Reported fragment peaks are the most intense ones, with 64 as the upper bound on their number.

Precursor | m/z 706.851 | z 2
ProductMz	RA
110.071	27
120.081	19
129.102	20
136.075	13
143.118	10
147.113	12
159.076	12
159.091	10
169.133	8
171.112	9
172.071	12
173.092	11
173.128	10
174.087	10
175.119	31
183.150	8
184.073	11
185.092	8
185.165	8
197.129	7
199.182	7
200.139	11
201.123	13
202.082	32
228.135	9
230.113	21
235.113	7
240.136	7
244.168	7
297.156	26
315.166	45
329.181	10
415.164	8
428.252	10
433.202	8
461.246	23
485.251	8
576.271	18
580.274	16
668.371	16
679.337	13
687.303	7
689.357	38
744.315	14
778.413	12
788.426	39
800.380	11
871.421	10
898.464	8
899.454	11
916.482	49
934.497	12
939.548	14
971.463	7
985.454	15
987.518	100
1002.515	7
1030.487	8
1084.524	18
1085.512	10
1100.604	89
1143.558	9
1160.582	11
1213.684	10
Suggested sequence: SAAVVNAISMYMR
Certainty: very likely
Chemical formula: C60H101N17O18S2
Protein: Rho guanine nucleotide exchange factor 1 (ARHGEF1, A0AAA9TE39)
Residues: 343-355
Organism: Bos taurus
Order not fixed by the main ion series: S1-A2, S9-M12
Assigned peaks: 136.075 immonium Y, 159.076 b2, 175.119 y1, 230.113 b3, 329.181 b4, 428.252 b5, 687.303 y5, 800.380 y6, 871.421 y7, 985.454 y8, 1084.524 y9

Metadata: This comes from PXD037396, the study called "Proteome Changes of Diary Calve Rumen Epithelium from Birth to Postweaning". Taxonomy: Bos taurus. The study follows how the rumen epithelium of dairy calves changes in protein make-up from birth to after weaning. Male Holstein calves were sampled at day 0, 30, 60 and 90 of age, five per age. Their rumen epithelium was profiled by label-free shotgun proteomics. Conditions of this sample: strain: Holstein; material: rumen epithelium. The digesting enzyme was trypsin. Which instrument and fragmentation? Q Exactive HF and HCD.